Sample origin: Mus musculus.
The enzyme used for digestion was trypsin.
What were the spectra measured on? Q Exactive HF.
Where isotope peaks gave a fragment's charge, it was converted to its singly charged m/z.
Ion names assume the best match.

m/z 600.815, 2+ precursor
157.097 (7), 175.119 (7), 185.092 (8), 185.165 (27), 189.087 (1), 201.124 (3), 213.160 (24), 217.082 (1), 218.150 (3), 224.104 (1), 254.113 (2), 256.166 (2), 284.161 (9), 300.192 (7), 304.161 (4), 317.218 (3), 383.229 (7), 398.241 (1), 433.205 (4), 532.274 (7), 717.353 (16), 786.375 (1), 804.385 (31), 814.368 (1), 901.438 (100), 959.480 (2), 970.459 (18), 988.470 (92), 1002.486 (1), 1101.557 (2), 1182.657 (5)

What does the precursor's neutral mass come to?
M = (m/z − 1.00728) × 2 = 1199.615 Da.

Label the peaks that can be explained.
175.119  y1 +R
304.161  y2 +E
433.205  y3 +E
532.274  y4 +V
717.353  y6 +GQ
804.385  y7 +S
901.438  y8 +P
988.470  y9 +S
1101.557  y10 +L
213.160  b2 +VL
300.192  b3 +S
786.375  y7-H2O
970.459  y9-H2O
185.165  a2
157.097  int SP-CO
185.092  int SP
201.124  int LS

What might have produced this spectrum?
VLSPSGQVEER (99%)

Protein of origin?
rRNA methyltransferase 3, mitochondrial (Mrm3, Q5ND52), residues 40 to 50.